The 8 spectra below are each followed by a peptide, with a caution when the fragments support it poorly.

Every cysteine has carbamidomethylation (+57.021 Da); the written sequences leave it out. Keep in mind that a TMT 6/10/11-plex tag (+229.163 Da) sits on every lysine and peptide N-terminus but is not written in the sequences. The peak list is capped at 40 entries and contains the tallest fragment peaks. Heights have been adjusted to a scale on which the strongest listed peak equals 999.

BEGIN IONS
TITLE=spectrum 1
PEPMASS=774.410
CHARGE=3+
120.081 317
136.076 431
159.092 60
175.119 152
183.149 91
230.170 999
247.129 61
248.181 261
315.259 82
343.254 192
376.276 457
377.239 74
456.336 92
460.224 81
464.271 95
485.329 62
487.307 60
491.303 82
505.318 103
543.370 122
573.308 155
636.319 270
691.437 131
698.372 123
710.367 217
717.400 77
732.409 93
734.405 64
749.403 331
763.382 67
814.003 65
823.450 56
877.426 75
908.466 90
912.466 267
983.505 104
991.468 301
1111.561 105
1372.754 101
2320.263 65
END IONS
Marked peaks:
m/z 120.08: immonium F
m/z 159.09: immonium W
m/z 230.17: cleaved tag
m/z 376.28: y1
m/z 377.24: b1
m/z 464.27: b2
m/z 491.30: y2
m/z 734.41: y4
m/z 763.38: b5
m/z 877.43: b6
m/z 908.47: y6
m/z 991.47: b7
Best hit: FSPSN(deam)NNPIIVSSGWDK
Reliability: 0.90
Formula: C99[13C]8H163N23[15N]2O32
Observed mass: 2320.208 Da
Order not shown by the fragments: P3-N5, P8-V11, G14-W15

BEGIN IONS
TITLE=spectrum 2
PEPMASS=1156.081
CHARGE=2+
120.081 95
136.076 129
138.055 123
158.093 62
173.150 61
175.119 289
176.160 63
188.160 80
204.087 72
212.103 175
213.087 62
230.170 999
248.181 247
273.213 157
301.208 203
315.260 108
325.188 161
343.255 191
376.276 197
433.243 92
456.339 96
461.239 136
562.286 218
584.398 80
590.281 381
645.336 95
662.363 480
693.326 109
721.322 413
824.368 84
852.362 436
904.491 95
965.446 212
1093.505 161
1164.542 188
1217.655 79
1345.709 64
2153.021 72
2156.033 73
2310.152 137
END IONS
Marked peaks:
m/z 136.08: immonium Y
m/z 158.09: y1-NH3
m/z 175.12: y1
m/z 212.10: internal PN
m/z 230.17: cleaved tag
m/z 273.21: a1
m/z 301.21: b1
m/z 325.19: internal PNL
m/z 433.24: a2
m/z 461.24: b2
m/z 562.29: a3
m/z 590.28: b3
m/z 645.34: y5-NH3
m/z 662.36: y5
m/z 693.33: a4
m/z 721.32: b4
m/z 824.37: a5
m/z 852.36: b5
m/z 904.49: y7
m/z 965.45: b6
m/z 1093.51: b7
m/z 1164.54: b8
m/z 1217.66: y10
m/z 1345.71: y11
m/z 2310.15: precursor
Best hit: ACEMMIQAIELEPNLYR as its M+1 isotope
Reliability: 0.99
Formula: C97[13C]4H165N24[15N]O30S3
Observed mass: 2310.147 Da (M+1 peak)
Order not shown by the fragments: I9-E10, L11-E12, P13-Y16

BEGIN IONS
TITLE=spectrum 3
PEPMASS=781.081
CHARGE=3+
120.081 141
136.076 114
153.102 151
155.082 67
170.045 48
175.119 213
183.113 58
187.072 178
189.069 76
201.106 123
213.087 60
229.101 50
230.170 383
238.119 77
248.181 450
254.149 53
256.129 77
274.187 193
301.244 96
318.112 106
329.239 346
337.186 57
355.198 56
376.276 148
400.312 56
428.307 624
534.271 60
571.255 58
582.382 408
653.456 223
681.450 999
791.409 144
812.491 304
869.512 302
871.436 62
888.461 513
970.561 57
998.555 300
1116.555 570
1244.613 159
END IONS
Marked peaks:
m/z 175.12: y1
m/z 230.17: cleaved tag
m/z 238.12: internal PGT-H2O
m/z 256.13: internal PGT
m/z 274.19: y2
m/z 355.20: internal PGTV
m/z 534.27: y4
m/z 791.41: y7
m/z 871.44: y8-NH3
m/z 888.46: y8
m/z 1116.56: y10
m/z 1244.61: y12
Best hit: INP(ox)GAVGELGAPMPGTVMEVR as its M+1 isotope
Reliability: 0.80
Observed mass: 2340.221 Da (M+1 peak)

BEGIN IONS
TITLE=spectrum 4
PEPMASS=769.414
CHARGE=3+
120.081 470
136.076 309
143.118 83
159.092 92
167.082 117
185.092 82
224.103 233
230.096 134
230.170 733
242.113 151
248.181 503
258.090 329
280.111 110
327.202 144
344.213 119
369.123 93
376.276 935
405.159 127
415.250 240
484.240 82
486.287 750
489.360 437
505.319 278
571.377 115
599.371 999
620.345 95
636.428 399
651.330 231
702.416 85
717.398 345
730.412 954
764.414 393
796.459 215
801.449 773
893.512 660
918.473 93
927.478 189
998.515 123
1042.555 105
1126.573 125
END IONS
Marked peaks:
m/z 120.08: immonium F
m/z 167.08: internal PS-H2O
m/z 185.09: internal PS
m/z 224.10: internal PSG-H2O
m/z 230.10: internal PC-CO
m/z 230.17: cleaved tag
m/z 242.11: internal PSG
m/z 258.09: internal PC
m/z 344.21: b1
m/z 376.28: y1
m/z 405.16: internal PCF
m/z 415.25: b2
m/z 484.24: internal PSGLE
m/z 486.29: b3
m/z 489.36: y2
m/z 571.38: a4
m/z 599.37: b4
m/z 636.43: y3
m/z 702.42: a5
m/z 730.41: b5
m/z 796.46: y4
m/z 801.45: b6
m/z 893.51: y5
m/z 1042.56: b9
Best hit: NAAIMAPSGLEEPCFIK
Reliability: 0.99
Formula: C97[13C]8H170N22[15N]2O29S2
Observed mass: 2305.220 Da
Termini: one end was not made by the enzyme
Order not shown by the fragments: P7-G9, L10-E12

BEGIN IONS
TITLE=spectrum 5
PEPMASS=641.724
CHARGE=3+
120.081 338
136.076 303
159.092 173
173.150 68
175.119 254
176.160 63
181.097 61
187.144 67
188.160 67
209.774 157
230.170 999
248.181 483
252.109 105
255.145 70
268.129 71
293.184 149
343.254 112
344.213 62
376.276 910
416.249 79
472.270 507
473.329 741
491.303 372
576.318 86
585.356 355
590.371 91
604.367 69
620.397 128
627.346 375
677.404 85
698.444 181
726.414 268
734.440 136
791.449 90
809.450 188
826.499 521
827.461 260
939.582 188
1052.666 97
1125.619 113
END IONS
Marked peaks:
m/z 120.08: immonium F
m/z 230.17: cleaved tag
m/z 252.11: internal HN
m/z 344.21: b1
m/z 376.28: y1
m/z 472.27: b2
m/z 473.33: y2
m/z 585.36: b3
m/z 620.40: y3
m/z 698.44: b4
m/z 734.44: y4
m/z 826.50: b5
m/z 939.58: b6
m/z 1052.67: b7
Best hit: NQILQLLHNFPK
Reliability: 0.99
Formula: C84[13C]8H149N21[15N]2O21
Observed mass: 1922.150 Da
Termini: one end was not made by the enzyme
Order not shown by the fragments: none

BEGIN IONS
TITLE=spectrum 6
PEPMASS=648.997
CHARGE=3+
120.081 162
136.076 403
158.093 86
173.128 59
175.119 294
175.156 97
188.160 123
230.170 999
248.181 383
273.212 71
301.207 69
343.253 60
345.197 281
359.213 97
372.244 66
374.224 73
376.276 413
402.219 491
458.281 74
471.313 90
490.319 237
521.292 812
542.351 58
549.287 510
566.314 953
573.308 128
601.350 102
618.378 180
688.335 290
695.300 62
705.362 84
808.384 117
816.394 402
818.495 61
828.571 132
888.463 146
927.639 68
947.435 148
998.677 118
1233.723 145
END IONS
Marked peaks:
m/z 136.08: immonium Y
m/z 230.17: cleaved tag
m/z 359.21: b1
m/z 376.28: y1
m/z 458.28: b2
m/z 490.32: y2
m/z 573.31: b3
m/z 601.35: y3-NH3
m/z 618.38: y3
m/z 688.34: b4
m/z 816.39: b5
m/z 818.50: y5
Best hit: EVDDQM(ox)YSIQNK as its M+1 isotope
Reliability: 0.99
Formula: C77[13C]8H136N18[15N]2O29S
Observed mass: 1943.969 Da (M+1 peak)
Order not shown by the fragments: M6-Y7, S8-I9

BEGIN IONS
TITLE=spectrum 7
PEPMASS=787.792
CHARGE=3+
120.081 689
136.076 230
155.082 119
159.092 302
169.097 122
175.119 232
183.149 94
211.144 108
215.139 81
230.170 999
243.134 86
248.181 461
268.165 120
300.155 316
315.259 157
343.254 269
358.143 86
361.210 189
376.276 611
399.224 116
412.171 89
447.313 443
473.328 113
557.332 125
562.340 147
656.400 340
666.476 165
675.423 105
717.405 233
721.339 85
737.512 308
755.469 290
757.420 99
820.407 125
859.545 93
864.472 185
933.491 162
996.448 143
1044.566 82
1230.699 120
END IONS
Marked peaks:
m/z 230.17: cleaved tag
m/z 361.21: b1
m/z 376.28: y1
m/z 447.31: y2
m/z 721.34: b5
m/z 820.41: b6
m/z 933.49: b7
Best hit: MASSDVLIAGLGGLGVEIAK as its M+2 isotope
Reliability: 0.80
Observed mass: 2360.354 Da (M+2 peak)

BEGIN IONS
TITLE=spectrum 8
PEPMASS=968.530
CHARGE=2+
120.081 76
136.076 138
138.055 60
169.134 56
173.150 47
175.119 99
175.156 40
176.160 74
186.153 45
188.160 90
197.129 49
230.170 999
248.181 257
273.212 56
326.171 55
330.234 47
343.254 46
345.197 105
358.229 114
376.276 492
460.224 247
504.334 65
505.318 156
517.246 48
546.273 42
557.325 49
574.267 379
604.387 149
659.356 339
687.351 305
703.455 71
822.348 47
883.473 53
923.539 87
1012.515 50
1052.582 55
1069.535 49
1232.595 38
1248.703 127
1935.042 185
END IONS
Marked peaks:
m/z 136.08: immonium Y
m/z 230.17: cleaved tag
m/z 326.17: internal PVE
m/z 345.20: b1
m/z 376.28: y1
m/z 460.22: b2
m/z 505.32: y2
m/z 517.25: b3
m/z 546.27: a4
m/z 574.27: b4
m/z 604.39: y3
m/z 1935.04: precursor
Best hit: DDGGVPVEGYIVEK as its M+1 isotope
Reliability: 0.99
Formula: C81[13C]8H141N17[15N]2O28
Observed mass: 1935.045 Da (M+1 peak)
Order not shown by the fragments: V5-I11

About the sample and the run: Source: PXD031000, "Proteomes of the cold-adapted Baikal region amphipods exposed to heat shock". Protein cleavage by trypsin. Instrument: Q Exactive. Multiply charged fragments may be listed at their singly charged m/z, since the data were charge-deconvoluted.